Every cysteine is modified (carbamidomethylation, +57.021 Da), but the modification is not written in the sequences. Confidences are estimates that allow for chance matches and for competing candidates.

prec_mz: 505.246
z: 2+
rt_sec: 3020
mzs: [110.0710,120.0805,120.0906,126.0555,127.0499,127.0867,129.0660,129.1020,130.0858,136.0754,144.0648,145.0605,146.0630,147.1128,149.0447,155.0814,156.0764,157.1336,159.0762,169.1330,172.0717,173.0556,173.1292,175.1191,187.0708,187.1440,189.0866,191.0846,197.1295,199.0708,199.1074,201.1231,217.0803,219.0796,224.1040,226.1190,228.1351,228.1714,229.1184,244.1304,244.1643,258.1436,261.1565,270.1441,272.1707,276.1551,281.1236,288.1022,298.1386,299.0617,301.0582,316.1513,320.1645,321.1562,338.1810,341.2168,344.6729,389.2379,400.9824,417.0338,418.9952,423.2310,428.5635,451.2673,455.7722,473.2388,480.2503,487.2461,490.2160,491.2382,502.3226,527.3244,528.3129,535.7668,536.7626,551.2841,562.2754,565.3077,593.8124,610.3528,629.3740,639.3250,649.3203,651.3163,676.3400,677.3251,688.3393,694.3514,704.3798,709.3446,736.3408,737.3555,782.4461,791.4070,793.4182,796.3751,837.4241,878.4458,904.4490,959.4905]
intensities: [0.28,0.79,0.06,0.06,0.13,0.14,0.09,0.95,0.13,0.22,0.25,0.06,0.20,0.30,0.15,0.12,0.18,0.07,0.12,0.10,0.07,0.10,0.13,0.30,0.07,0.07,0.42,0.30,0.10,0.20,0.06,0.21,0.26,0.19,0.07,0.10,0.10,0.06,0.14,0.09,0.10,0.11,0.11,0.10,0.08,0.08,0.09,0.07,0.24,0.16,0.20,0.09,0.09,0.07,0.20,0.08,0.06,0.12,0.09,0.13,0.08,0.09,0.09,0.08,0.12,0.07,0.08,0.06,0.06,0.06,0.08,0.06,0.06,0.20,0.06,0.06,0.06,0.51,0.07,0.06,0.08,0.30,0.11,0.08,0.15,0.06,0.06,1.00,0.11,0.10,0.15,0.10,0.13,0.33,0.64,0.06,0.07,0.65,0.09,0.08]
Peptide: MSSSDLLEK
Probability: 98%
Other candidates: -
Modifications: none
Elemental formula: C41H72N10O17S
Theoretical neutral mass: 1008.4798 Da
Share of listed intensity explained: 21%
Stretches of unproven order: S4-D5
Fragment matches:
y_1-H2O+: 129.1020
y_1-NH3+: 130.0858
y_1+: 147.1128
a_2+: 191.0846
b_2+: 219.0796
y_2-H2O+: 258.1436
y_2+: 276.1551
b_3-H2O+: 288.1022
y_3+: 389.2379
y_4+: 502.3226
y_6+: 704.3798
y_7+: 791.4070
y_8+: 878.4458
Looks chimeric with: DTVENIYR (2+), giving y_1+ 175.1191, b_2+ 217.0803, b_3+ 316.1513, y_2+ 338.1810, y_3+ 451.2673, y_4+ 565.3077, y_5+ 694.3514, y_6+ 793.4182

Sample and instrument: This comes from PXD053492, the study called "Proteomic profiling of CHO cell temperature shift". The sample was obtained from Cricetulus griseus. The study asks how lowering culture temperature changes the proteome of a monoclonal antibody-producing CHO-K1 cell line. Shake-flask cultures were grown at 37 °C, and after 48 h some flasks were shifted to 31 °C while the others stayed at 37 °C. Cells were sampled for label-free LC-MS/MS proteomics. Sample conditions: strain: CHO-K1 (monoclonal antibody producing); material: cells; medium: SFM-II; treatment: 37 °C (no shift). Protein cleavage by trypsin. The fragmentation method was HCD, and the measurements were made on Orbitrap Eclipse.